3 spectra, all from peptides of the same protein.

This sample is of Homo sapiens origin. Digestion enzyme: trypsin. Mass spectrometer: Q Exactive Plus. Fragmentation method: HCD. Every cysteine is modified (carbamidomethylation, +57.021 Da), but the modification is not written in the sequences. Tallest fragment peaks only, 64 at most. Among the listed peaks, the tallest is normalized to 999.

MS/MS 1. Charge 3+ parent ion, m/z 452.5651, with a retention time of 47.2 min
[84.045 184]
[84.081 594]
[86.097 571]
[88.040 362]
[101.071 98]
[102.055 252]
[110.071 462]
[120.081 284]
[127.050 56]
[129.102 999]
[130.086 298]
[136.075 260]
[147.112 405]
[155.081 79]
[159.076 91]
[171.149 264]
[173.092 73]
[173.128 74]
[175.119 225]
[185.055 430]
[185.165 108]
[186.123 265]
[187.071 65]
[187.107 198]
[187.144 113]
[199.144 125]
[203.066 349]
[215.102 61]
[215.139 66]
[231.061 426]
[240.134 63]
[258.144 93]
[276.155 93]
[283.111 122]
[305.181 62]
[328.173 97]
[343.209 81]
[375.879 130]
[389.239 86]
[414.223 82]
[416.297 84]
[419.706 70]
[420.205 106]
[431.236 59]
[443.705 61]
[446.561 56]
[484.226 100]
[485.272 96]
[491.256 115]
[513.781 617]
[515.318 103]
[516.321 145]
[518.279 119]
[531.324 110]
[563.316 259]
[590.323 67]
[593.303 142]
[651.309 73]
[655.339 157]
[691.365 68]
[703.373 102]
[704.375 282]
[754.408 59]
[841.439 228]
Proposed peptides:
- DDVGKSVHELEK (prob. 0.99)
Peaks accounted for:
[84.045 184] (immonium E-18)
[84.081 594] (immonium K-17)
[86.097 571] (immonium L/I)
[88.040 362] (a1)
[101.071 98] (unassigned)
[102.055 252] (immonium E)
[110.071 462] (immonium H)
[120.081 284] (unassigned)
[127.050 56] (unassigned)
[129.102 999] (y1-18)
[130.086 298] (y1-17)
[136.075 260] (unassigned)
[147.112 405] (y1)
[155.081 79] (unassigned)
[159.076 91] (unassigned)
[171.149 264] (unassigned)
[173.092 73] (unassigned)
[173.128 74] (unassigned)
[175.119 225] (unassigned)
[185.055 430] (unassigned)
[185.165 108] (unassigned)
[186.123 265] (internal GK)
[187.071 65] (unassigned)
[187.107 198] (internal SV)
[187.144 113] (unassigned)
[199.144 125] (unassigned)
[203.066 349] (a2)
[215.102 61] (internal DV)
[215.139 66] (unassigned)
[231.061 426] (b2)
[240.134 63] (unassigned)
[258.144 93] (y2-18)
[276.155 93] (y2)
[283.111 122] (unassigned)
[305.181 62] (unassigned)
[328.173 97] (y5^2+)
[343.209 81] (unassigned)
[375.879 130] (y10^3+)
[389.239 86] (y3)
[414.223 82] (y11^3+)
[416.297 84] (unassigned)
[419.706 70] (b8^2+)
[420.205 106] (unassigned)
[431.236 59] (unassigned)
[443.705 61] (unassigned)
[446.561 56] (p-18^3+)
[484.226 100] (b9^2+)
[485.272 96] (y8^2+)
[491.256 115] (unassigned)
[513.781 617] (y9^2+)
[515.318 103] (unassigned)
[516.321 145] (unassigned)
[518.279 119] (y4)
[531.324 110] (unassigned)
[563.316 259] (y10^2+)
[590.323 67] (unassigned)
[593.303 142] (unassigned)
[651.309 73] (unassigned)
[655.339 157] (y5)
[691.365 68] (unassigned)
[703.373 102] (unassigned)
[704.375 282] (unassigned)
[754.408 59] (y6)
[841.439 228] (y7)

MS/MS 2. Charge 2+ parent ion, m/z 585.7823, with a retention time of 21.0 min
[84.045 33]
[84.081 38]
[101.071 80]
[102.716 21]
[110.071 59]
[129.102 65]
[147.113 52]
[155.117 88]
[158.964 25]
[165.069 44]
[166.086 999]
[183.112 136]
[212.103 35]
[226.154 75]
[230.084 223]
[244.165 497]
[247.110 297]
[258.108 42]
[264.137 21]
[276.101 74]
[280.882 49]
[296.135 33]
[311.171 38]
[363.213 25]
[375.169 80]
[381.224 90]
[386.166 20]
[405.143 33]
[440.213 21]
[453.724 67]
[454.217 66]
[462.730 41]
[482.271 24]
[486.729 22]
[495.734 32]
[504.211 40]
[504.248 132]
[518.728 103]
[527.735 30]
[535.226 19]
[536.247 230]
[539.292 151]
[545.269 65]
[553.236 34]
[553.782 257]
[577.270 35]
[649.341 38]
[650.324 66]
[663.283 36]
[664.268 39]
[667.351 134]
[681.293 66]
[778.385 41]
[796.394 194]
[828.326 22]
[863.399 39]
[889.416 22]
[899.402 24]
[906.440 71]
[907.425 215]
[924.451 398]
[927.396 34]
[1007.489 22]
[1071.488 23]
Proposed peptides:
- VM(ox)QEQGTHPK (prob. 0.99)
Peaks accounted for:
[84.045 33] (immonium E-18)
[84.081 38] (immonium K-17)
[101.071 80] (immonium Q)
[102.716 21] (unassigned)
[110.071 59] (immonium H)
[129.102 65] (y1-18)
[147.113 52] (y1)
[155.117 88] (unassigned)
[158.964 25] (unassigned)
[165.069 44] (unassigned)
[166.086 999] (unassigned)
[183.112 136] (b2-64)
[212.103 35] (unassigned)
[226.154 75] (y2-18)
[230.084 223] (unassigned)
[244.165 497] (y2)
[247.110 297] (b2)
[258.108 42] (internal QE)
[264.137 21] (unassigned)
[276.101 74] (internal M(ox)Q)
[280.882 49] (unassigned)
[296.135 33] (internal GTH)
[311.171 38] (b3-64)
[363.213 25] (y3-18)
[375.169 80] (b3)
[381.224 90] (y3)
[386.166 20] (internal QEQ)
[405.143 33] (internal M(ox)QE)
[440.213 21] (b4-64)
[453.724 67] (y8-18^2+)
[454.217 66] (y8-17^2+)
[462.730 41] (y8^2+)
[482.271 24] (y4)
[486.729 22] (unassigned)
[495.734 32] (unassigned)
[504.211 40] (b4)
[504.248 132] (y9-64^2+)
[518.728 103] (unassigned)
[527.735 30] (y9-17^2+)
[535.226 19] (unassigned)
[536.247 230] (y9^2+)
[539.292 151] (y5)
[545.269 65] (unassigned)
[553.236 34] (unassigned)
[553.782 257] (p-64^2+)
[577.270 35] (p-17^2+)
[649.341 38] (y6-18)
[650.324 66] (y6-17)
[663.283 36] (unassigned)
[664.268 39] (unassigned)
[667.351 134] (y6)
[681.293 66] (unassigned)
[778.385 41] (y7-18)
[796.394 194] (y7)
[828.326 22] (unassigned)
[863.399 39] (b8-64)
[889.416 22] (unassigned)
[899.402 24] (a8)
[906.440 71] (y8-18)
[907.425 215] (y8-17)
[924.451 398] (y8)
[927.396 34] (b8)
[1007.489 22] (y9-64)
[1071.488 23] (y9)

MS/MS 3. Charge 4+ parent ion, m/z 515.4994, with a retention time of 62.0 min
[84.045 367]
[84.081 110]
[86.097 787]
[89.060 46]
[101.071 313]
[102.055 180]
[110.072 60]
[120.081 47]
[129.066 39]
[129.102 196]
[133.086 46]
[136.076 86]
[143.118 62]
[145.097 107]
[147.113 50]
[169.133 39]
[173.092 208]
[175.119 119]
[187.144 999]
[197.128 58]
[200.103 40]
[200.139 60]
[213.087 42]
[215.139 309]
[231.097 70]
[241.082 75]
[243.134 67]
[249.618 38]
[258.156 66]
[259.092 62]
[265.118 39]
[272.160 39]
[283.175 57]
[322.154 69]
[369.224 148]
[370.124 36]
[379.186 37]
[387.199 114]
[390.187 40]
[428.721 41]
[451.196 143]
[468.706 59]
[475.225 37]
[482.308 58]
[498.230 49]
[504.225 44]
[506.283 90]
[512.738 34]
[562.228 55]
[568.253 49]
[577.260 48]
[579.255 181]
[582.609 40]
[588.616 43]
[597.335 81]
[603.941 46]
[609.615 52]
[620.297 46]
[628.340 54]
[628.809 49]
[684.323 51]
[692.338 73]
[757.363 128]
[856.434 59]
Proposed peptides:
- TLEEEAKTHEAQIQEM(ox)R (prob. 0.99)
Peaks accounted for:
[84.045 367] (immonium E-18)
[84.081 110] (immonium K-17)
[86.097 787] (immonium L/I)
[89.060 46] (unassigned)
[101.071 313] (immonium Q)
[102.055 180] (immonium E)
[110.072 60] (immonium H)
[120.081 47] (unassigned)
[129.066 39] (unassigned)
[129.102 196] (unassigned)
[133.086 46] (unassigned)
[136.076 86] (unassigned)
[143.118 62] (unassigned)
[145.097 107] (unassigned)
[147.113 50] (unassigned)
[169.133 39] (unassigned)
[173.092 208] (unassigned)
[175.119 119] (y1)
[187.144 999] (a2)
[197.128 58] (b2-18)
[200.103 40] (internal AQ)
[200.139 60] (internal AK)
[213.087 42] (unassigned)
[215.139 309] (b2)
[231.097 70] (internal EE-28)
[241.082 75] (internal EE-18)
[243.134 67] (internal LE)
[249.618 38] (unassigned)
[258.156 66] (y2-64)
[259.092 62] (internal EE)
[265.118 39] (unassigned)
[272.160 39] (unassigned)
[283.175 57] (unassigned)
[322.154 69] (y2)
[369.224 148] (unassigned)
[370.124 36] (unassigned)
[379.186 37] (unassigned)
[387.199 114] (y3-64)
[390.187 40] (b10^3+)
[428.721 41] (unassigned)
[451.196 143] (y3)
[468.706 59] (unassigned)
[475.225 37] (unassigned)
[482.308 58] (unassigned)
[498.230 49] (unassigned)
[504.225 44] (unassigned)
[506.283 90] (unassigned)
[512.738 34] (unassigned)
[562.228 55] (y4-17)
[568.253 49] (unassigned)
[577.260 48] (unassigned)
[579.255 181] (y4)
[582.609 40] (unassigned)
[588.616 43] (unassigned)
[597.335 81] (unassigned)
[603.941 46] (unassigned)
[609.615 52] (unassigned)
[620.297 46] (b11^2+)
[628.340 54] (y5-64)
[628.809 49] (unassigned)
[684.323 51] (b12^2+)
[692.338 73] (y5)
[757.363 128] (unassigned)
[856.434 59] (unassigned)

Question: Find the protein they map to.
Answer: Myosin-9 (MYH9, P35579).